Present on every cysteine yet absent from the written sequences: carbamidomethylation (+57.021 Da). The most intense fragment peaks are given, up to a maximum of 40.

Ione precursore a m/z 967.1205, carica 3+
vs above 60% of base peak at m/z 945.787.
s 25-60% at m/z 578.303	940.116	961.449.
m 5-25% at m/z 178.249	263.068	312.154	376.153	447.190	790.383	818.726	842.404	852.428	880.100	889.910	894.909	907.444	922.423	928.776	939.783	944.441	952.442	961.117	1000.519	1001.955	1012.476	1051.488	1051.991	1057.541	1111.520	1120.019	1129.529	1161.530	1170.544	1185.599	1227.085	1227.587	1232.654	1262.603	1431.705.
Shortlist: not identified
Neutral mass: 2898.340 Da

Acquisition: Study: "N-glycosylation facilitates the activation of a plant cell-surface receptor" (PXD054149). Species of origin: Arabidopsis thaliana. Sample details: material: seedlings, MIK2-HA gel band; genotype: 35S::MIK2-HA overexpression; time: 2 weeks; medium: 1/2 MS plates; extract: anti-HA immunoprecipitation, in-gel trypsin digest. Digestion: trypsin. Fragmentation: HCD; instrument: Orbitrap Fusion Lumos.